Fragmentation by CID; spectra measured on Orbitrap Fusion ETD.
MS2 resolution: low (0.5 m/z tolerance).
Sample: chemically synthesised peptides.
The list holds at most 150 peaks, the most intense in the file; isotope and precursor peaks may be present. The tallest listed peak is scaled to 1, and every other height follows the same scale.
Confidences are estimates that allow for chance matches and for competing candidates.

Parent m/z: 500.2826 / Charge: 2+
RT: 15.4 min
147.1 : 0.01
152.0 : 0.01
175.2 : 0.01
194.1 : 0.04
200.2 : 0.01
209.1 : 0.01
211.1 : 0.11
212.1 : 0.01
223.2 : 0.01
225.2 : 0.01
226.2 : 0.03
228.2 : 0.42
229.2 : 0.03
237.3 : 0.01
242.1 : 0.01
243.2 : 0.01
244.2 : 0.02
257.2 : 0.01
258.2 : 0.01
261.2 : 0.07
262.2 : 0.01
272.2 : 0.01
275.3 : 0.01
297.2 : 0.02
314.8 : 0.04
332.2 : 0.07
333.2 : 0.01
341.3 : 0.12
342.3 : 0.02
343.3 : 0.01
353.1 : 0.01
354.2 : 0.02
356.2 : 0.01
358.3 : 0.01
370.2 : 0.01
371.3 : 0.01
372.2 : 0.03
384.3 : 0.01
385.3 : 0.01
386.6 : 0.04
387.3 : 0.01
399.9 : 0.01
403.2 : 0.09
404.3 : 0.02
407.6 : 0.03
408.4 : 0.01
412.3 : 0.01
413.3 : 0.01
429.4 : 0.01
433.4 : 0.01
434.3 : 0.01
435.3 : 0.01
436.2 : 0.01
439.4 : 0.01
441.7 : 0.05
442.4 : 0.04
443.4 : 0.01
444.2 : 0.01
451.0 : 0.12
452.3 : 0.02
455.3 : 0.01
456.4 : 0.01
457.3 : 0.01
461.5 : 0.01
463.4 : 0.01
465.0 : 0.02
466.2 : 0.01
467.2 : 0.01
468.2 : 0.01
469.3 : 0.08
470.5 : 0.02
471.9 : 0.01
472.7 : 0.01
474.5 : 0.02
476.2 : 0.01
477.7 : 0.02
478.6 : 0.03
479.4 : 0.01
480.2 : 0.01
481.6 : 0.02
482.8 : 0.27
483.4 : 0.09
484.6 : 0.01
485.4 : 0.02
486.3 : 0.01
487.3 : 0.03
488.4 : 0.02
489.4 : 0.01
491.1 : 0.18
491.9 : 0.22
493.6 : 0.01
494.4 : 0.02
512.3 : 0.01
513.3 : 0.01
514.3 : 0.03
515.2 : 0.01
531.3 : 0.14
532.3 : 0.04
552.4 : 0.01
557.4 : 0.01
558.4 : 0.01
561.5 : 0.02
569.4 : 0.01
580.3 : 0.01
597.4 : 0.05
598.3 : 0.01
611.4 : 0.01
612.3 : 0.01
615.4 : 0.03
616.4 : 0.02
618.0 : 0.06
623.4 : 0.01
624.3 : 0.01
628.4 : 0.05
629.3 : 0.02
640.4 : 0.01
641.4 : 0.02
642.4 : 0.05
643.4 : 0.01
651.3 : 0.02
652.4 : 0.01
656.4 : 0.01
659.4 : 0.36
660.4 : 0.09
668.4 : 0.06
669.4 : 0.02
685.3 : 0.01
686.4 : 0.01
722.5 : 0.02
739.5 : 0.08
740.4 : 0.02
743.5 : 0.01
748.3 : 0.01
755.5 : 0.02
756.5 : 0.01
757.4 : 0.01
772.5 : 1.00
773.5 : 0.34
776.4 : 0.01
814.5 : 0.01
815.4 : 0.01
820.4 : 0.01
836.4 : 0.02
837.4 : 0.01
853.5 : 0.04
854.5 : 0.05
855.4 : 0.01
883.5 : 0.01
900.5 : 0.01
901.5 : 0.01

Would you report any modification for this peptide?
No, there is none to report.

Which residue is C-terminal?
It is lysine (K).

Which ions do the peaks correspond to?
261.2 (y2); 332.2 (y3); 403.2 (y4); 531.3 (y5); 659.4 (y6); 772.5 (y7); 451.0 (y8^2+); 228.2 (b2); 341.3 (b3); 469.3 (b4); 597.4 (b5); 668.4 (b6); 739.5 (b7); 853.5 (b8); 514.3 (y5-17); 642.4 (y6-17); 755.5 (y7-17); 211.1 (b2-17); 651.3 (b6-17); 836.4 (b8-17); 491.1 (precursor-18^2+); 404.3 (y4 iso1); 470.5 (b4 iso1); 515.2 (y5-17 iso1); 532.3 (y5 iso1); 598.3 (b5 iso1); 643.4 (y6-17 iso1); 652.4 (b6-17 iso1); 660.4 (y6 iso1); 669.4 (b6 iso1); 740.4 (b7 iso1); 756.5 (y7-17 iso1); 773.5 (y7 iso1); 837.4 (b8-17 iso1)

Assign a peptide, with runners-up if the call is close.
- VQIQQAANK (0.99)

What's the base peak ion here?
The identity of the m/z 772.5 peak is y7: the last 7 residues (IQQAANK), charge 1+.

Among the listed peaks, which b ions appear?
b2, b3, b4, b5, b6, b7 and b8.

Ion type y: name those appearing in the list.
y2, y3, y4, y5, y6, y7 and y8.

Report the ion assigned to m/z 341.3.
The m/z 341.3 peak is b3, meaning the first 3 residues (VQI), charge 1+.